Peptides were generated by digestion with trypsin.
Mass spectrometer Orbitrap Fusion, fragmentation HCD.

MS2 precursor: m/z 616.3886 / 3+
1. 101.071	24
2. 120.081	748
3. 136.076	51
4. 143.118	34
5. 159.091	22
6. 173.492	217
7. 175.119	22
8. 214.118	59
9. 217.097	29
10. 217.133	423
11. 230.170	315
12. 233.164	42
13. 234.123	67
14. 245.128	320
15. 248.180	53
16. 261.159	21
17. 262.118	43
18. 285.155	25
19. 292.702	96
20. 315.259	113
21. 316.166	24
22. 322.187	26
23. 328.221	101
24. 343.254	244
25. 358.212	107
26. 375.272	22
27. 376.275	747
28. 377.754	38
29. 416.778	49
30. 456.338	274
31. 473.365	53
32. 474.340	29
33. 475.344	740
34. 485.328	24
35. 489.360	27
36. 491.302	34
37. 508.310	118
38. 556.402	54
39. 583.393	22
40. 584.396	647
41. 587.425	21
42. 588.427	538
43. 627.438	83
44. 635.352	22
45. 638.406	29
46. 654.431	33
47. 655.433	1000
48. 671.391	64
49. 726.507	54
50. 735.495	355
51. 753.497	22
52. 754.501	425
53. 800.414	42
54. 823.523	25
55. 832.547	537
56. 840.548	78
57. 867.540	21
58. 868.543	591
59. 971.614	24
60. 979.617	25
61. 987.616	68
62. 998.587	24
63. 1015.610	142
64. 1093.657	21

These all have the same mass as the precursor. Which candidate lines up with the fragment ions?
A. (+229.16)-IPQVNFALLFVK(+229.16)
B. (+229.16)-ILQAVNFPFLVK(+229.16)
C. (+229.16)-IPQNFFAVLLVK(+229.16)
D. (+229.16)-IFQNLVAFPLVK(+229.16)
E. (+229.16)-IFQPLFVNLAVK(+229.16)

Answer B: (+229.16)-ILQAVNFPFLVK(+229.16).

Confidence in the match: confident, 99%
Labelled peaks:
mz,ion
376.275,y1 +K(+229.16)
475.344,y2 +V
588.427,y3 +L
735.495,y4 +F
832.547,y5 +P
416.778,y5(2+)
979.617,y6 +F
1093.657,y7 +N
343.254,b1 +(+229.16)-I
456.338,b2 +L
584.396,b3 +Q
655.433,b4 +A
754.501,b5 +V
868.543,b6 +N
1015.610,b7 +F
638.406,b4-NH3
998.587,b7-NH3
315.259,a1
556.402,a3
627.438,a4
726.507,a5
840.548,a6
987.616,a7
214.118,internal VN
217.133,internal FP-CO
233.164,internal FL-CO
234.123,internal NF-CO
245.128,internal FP
261.159,internal FL
262.118,internal NF
285.155,internal AVN
358.212,internal PFL
101.071,imm. Q
120.081,imm. F
230.170,cleaved tag